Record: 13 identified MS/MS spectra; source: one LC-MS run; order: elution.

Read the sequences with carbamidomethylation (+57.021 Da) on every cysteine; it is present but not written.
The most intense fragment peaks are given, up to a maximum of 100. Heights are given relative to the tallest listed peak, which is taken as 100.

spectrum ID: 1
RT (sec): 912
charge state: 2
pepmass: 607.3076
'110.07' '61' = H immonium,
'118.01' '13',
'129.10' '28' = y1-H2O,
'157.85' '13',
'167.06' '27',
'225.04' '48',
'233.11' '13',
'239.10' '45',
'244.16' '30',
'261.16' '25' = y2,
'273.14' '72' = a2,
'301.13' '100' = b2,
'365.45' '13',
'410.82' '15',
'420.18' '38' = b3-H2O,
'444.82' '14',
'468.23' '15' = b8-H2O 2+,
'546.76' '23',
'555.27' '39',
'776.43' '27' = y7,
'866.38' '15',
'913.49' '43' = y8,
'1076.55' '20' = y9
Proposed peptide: HYHTSAKQNK
Reliability: 0.90
Lower-ranked matches: none found
Calculated monoisotopic mass: 1212.6000 Da
Explained intensity: 58%
Neutral mass: 1212.601 Da

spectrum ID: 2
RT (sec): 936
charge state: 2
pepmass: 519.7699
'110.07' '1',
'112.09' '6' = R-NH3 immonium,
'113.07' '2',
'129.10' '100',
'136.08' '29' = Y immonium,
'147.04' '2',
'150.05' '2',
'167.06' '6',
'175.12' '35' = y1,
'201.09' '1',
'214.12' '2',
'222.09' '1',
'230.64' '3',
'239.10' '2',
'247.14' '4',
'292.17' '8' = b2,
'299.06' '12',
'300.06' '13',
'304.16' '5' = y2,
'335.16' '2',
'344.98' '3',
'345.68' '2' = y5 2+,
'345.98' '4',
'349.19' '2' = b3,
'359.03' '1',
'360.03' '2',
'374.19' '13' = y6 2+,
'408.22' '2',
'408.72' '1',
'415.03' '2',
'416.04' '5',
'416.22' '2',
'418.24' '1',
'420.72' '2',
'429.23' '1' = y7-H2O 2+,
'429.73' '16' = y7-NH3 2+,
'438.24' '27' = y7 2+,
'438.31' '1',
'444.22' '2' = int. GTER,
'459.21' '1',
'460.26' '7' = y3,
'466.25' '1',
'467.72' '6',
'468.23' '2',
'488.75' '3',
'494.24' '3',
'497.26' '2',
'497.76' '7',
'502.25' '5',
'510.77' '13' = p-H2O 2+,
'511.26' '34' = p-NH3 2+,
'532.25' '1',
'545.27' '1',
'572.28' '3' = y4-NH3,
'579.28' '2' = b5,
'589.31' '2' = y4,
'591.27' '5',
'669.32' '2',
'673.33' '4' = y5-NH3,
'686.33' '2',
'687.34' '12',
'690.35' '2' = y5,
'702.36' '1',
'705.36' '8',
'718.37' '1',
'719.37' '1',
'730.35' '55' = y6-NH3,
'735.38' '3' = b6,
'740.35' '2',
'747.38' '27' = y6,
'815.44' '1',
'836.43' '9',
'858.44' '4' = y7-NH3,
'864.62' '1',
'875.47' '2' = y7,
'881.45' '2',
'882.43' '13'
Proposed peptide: YKGTERER
Reliability: 0.99
Lower-ranked matches: none found
Calculated monoisotopic mass: 1037.5254 Da
Explained intensity: 53%
Neutral mass: 1037.525 Da

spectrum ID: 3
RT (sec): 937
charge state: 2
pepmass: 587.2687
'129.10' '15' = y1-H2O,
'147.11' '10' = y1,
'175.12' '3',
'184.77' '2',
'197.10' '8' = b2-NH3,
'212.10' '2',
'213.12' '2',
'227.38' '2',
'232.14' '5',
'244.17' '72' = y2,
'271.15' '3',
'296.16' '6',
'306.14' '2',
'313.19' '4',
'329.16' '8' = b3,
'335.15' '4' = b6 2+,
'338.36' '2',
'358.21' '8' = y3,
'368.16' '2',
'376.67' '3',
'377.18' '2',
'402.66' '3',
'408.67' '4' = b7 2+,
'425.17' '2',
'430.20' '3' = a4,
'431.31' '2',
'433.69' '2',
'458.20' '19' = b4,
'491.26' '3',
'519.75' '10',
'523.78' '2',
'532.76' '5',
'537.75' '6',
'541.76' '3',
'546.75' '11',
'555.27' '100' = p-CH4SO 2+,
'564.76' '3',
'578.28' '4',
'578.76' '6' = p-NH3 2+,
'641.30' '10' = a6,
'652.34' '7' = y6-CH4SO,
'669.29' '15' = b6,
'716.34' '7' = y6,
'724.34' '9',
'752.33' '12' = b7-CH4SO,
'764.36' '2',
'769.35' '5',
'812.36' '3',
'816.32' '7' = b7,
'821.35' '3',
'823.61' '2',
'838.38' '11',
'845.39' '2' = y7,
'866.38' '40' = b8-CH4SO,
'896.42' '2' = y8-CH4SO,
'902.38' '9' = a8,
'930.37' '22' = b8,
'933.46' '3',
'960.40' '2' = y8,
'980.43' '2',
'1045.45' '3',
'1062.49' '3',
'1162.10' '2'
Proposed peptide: GRDEPNM[+15.9949]NPK
Reliability: 0.99
Lower-ranked matches: none found
Calculated monoisotopic mass: 1172.5244 Da
Explained intensity: 74%
Neutral mass: 1172.523 Da

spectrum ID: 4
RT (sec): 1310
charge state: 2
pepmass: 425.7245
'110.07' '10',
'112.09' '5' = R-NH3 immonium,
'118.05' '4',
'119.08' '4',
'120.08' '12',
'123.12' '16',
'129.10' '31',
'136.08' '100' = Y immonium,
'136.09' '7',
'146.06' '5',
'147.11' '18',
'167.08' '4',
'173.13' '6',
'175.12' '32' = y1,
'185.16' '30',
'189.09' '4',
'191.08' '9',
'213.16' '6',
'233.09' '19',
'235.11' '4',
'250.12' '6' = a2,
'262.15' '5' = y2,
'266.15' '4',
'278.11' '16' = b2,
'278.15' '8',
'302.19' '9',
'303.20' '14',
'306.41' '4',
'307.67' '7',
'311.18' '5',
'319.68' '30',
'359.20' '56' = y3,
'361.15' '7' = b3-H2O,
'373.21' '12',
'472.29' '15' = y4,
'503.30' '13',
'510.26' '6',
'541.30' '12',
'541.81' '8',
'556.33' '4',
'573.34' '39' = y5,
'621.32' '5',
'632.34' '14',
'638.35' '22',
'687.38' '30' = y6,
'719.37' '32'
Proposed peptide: YNTLPSR
Reliability: 0.99
Lower-ranked matches: none found
Calculated monoisotopic mass: 849.4345 Da
Explained intensity: 44%
Neutral mass: 849.434 Da

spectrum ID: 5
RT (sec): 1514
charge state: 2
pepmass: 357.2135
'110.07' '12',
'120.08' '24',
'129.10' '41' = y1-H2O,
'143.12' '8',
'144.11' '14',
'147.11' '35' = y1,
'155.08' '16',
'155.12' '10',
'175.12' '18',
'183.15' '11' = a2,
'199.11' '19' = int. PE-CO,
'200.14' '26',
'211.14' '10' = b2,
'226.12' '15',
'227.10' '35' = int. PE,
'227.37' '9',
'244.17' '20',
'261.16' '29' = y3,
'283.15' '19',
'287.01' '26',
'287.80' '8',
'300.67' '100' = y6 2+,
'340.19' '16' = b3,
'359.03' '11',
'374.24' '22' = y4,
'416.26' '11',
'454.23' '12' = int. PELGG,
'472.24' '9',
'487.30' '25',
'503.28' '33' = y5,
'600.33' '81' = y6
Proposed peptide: IPELGGK
Reliability: 0.99
Lower-ranked matches: none found
Calculated monoisotopic mass: 712.4119 Da
Explained intensity: 61%
Neutral mass: 712.412 Da

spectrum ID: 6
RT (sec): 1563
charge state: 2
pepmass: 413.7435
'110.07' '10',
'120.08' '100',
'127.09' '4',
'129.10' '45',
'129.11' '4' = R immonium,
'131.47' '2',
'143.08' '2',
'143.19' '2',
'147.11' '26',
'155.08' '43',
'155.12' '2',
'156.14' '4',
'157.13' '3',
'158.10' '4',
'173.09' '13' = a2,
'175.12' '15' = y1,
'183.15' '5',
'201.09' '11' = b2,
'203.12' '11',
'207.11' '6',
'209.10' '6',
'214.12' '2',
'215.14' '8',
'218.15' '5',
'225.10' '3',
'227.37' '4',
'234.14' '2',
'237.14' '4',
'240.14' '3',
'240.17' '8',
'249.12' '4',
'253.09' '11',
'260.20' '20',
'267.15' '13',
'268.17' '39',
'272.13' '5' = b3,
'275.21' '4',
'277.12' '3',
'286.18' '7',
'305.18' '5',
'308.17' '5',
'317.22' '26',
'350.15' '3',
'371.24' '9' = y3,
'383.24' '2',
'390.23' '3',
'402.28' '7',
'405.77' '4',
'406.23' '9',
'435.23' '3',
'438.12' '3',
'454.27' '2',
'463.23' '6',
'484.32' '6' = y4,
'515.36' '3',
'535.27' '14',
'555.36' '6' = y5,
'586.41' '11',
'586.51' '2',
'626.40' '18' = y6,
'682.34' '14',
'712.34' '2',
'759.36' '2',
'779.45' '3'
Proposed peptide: AEAALPVR
Reliability: 0.90
Lower-ranked matches: none found
Calculated monoisotopic mass: 825.4709 Da
Explained intensity: 14%
Neutral mass: 825.472 Da

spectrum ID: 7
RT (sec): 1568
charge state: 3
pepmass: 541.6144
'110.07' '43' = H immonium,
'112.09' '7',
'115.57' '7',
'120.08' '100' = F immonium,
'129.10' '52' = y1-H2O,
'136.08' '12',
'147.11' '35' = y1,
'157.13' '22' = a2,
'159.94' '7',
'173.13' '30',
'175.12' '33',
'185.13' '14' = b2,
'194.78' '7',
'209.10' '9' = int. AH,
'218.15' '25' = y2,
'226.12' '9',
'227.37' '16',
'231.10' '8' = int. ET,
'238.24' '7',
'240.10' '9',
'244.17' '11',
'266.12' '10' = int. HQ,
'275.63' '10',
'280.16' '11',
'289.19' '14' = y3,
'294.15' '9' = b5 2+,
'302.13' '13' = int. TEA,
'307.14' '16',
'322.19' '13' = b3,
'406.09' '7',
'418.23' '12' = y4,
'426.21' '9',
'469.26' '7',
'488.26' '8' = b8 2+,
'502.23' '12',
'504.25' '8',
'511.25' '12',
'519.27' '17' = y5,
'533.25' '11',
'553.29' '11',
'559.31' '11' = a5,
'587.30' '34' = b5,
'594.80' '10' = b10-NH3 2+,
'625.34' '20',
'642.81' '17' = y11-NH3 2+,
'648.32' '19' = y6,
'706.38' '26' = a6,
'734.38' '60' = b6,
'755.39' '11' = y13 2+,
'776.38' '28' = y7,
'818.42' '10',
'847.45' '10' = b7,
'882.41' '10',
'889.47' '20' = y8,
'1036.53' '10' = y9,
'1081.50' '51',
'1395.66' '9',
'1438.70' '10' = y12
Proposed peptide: IAHQHFIQETEAAK
Reliability: 0.99
Lower-ranked matches: none found
Calculated monoisotopic mass: 1621.8213 Da
Explained intensity: 65%
Neutral mass: 1621.821 Da

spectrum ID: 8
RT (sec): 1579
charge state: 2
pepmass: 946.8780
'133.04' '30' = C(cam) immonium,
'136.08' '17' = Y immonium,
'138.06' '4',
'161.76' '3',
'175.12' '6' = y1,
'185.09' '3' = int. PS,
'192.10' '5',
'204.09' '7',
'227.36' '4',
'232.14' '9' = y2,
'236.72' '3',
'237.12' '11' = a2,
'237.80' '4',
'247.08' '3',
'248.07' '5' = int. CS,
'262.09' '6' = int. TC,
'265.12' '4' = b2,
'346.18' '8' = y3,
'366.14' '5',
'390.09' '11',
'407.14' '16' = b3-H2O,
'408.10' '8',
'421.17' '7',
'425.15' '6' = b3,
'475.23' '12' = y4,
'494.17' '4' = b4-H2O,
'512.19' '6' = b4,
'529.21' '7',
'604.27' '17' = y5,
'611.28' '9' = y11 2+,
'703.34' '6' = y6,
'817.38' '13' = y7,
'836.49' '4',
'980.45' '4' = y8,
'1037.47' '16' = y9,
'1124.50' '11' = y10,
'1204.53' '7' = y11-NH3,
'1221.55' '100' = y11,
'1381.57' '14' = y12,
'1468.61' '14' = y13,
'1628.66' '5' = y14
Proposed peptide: YTCSCPSGYNVEENGR
Reliability: 0.99
Lower-ranked matches: none found
Calculated monoisotopic mass: 1891.7465 Da
Explained intensity: 83%
Neutral mass: 1891.741 Da

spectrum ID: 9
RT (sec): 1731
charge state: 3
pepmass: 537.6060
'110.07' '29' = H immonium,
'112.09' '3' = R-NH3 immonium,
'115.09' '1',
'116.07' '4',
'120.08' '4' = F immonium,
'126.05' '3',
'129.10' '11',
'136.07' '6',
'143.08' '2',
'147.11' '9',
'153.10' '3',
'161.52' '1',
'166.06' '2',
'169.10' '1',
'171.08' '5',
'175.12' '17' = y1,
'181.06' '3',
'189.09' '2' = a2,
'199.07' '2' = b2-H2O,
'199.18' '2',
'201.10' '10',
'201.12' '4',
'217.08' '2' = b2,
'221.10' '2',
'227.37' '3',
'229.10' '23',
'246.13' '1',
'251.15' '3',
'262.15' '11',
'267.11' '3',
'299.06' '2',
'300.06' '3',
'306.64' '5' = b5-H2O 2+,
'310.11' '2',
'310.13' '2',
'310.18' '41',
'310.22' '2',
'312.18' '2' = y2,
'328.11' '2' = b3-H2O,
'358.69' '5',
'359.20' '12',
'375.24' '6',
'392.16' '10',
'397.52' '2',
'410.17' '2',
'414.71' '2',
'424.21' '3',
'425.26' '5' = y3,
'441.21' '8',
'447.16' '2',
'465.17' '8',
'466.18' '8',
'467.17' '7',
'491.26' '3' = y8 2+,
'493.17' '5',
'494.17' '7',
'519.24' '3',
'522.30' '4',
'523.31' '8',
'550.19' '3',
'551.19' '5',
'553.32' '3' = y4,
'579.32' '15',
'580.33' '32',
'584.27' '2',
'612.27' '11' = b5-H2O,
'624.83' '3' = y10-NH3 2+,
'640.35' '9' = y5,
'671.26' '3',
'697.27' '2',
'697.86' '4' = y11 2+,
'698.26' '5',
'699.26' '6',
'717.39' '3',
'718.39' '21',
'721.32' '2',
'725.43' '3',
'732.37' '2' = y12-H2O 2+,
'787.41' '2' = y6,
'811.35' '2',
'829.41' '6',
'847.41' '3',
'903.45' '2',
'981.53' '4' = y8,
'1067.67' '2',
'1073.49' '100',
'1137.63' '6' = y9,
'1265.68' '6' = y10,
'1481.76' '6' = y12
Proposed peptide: ESEQRPPFSQLHR
Reliability: 0.99
Lower-ranked matches: none found
Calculated monoisotopic mass: 1609.7961 Da
Explained intensity: 22%
Neutral mass: 1609.796 Da

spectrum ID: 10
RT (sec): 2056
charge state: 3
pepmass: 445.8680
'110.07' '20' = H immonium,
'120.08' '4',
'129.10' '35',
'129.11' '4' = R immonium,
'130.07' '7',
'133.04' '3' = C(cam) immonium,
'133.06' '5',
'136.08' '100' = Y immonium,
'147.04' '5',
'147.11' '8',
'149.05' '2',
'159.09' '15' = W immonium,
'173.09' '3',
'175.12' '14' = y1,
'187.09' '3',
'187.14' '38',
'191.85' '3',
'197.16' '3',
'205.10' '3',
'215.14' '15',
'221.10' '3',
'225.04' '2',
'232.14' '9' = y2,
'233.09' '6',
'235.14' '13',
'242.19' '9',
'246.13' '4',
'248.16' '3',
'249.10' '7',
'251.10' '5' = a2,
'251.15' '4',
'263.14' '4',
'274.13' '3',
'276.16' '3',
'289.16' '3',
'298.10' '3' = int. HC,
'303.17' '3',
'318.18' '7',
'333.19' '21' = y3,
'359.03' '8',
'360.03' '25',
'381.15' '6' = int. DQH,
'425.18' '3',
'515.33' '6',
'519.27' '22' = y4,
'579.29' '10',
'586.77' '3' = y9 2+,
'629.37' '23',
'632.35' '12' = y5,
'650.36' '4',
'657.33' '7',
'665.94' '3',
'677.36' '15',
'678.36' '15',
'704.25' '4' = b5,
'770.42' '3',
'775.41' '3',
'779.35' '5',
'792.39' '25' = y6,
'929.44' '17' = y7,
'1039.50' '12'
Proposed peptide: YDQHCLWTGR
Reliability: 0.99
Lower-ranked matches: none found
Calculated monoisotopic mass: 1334.5826 Da
Explained intensity: 45%
Neutral mass: 1334.582 Da

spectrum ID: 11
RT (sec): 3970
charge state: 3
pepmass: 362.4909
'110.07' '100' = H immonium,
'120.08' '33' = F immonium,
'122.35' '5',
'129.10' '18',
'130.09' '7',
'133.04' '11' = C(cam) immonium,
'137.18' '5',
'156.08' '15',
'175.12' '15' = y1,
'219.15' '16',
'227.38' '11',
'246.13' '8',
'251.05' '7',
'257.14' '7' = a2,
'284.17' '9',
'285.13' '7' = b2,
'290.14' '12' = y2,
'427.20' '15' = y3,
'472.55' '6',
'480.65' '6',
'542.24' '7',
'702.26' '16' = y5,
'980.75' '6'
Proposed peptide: HFVCDHDR
Reliability: 0.99
Lower-ranked matches: none found
Calculated monoisotopic mass: 1084.4509 Da
Explained intensity: 63%
Neutral mass: 1084.451 Da

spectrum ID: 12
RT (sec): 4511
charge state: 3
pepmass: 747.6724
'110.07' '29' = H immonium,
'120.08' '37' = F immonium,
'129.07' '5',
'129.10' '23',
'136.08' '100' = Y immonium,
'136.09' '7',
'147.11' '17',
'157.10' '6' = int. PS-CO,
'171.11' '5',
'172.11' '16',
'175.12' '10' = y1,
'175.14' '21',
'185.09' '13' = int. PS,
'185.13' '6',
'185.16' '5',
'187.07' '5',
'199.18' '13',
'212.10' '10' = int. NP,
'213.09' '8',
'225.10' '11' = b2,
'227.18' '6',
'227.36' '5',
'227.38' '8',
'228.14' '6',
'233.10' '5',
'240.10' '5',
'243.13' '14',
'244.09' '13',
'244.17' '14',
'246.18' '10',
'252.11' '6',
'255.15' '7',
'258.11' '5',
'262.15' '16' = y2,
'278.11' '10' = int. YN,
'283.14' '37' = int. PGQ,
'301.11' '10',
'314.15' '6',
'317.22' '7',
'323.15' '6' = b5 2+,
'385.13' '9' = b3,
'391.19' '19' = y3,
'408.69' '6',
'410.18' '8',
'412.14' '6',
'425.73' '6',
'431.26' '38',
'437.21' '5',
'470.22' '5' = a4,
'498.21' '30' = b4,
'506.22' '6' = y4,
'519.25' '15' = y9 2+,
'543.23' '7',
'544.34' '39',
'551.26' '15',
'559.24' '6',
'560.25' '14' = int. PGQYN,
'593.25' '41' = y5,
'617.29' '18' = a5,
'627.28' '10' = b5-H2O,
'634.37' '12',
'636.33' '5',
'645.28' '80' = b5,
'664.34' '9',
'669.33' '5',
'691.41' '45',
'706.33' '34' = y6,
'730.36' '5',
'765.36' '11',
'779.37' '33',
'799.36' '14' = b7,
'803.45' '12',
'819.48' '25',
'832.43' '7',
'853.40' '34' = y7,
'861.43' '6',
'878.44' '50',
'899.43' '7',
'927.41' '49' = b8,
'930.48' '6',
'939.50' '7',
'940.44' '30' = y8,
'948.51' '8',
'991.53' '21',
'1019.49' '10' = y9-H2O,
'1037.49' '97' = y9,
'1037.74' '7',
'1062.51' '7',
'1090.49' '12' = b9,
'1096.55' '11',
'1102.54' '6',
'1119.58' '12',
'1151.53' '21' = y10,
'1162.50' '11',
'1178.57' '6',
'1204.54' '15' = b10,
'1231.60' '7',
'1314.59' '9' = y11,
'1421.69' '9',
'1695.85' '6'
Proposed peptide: HSCIFPGQYNPSFISDESR
Reliability: 0.99
Lower-ranked matches: none found
Calculated monoisotopic mass: 2239.9957 Da
Explained intensity: 53%
Neutral mass: 2239.995 Da

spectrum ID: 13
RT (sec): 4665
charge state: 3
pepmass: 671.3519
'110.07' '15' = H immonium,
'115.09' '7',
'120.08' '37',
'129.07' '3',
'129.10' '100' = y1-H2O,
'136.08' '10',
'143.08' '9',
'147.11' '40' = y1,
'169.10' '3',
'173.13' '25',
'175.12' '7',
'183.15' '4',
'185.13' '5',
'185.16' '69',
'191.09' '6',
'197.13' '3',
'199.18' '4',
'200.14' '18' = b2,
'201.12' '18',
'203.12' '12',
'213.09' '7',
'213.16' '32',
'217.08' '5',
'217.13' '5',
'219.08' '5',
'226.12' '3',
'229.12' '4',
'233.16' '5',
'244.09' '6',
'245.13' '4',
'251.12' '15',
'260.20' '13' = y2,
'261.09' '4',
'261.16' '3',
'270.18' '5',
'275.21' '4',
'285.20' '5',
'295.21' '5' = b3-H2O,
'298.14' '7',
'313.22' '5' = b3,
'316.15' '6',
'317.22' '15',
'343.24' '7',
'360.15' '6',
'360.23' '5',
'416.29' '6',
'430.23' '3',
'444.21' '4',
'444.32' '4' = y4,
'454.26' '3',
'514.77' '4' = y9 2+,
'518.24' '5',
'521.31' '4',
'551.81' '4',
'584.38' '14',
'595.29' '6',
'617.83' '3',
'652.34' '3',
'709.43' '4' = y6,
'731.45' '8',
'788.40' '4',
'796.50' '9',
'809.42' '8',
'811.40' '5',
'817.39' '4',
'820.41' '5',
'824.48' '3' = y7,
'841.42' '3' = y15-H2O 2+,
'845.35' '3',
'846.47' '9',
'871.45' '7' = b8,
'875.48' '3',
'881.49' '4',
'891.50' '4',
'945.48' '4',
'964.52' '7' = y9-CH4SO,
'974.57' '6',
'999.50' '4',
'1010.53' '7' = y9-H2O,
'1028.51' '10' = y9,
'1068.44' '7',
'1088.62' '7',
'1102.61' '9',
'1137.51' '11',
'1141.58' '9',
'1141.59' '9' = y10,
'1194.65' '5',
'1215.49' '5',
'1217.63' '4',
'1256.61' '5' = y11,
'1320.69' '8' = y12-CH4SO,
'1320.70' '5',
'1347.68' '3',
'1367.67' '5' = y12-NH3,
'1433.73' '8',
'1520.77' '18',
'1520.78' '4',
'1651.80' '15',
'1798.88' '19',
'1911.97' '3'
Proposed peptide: AKLDSLQDIGM[+15.9949]DHQALLK
Reliability: 0.95
Lower-ranked matches: none found
Calculated monoisotopic mass: 2011.0408 Da
Explained intensity: 30%
Neutral mass: 2011.034 Da
Apparently also in the isolation window: VLFMSSEENKDFPAVGLK, charge 3, m/z 671.01; its peaks: b2 213.16, y3 317.22, b3 360.23, y4 416.29, y6 584.38, y7 731.45, y8 846.47, y9 974.57, y10 1088.62, y13 1433.73, y14 1520.77, y15 1651.80, y16 1798.88

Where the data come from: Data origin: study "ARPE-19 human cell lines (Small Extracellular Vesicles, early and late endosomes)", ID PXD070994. Source species: Homo sapiens. The study asks how LAMP2A, whose levels decline with aging, affects endosomal maturation, the protein content of endosomes and the exosome pathway in retinal pigment epithelial cells. Wild-type and knockout ARPE-19 cells were compared by label-free proteomics of small extracellular vesicles, early endosomes and late endosomes. Proteins were digested with trypsin. Spectra were acquired on Q Exactive HF.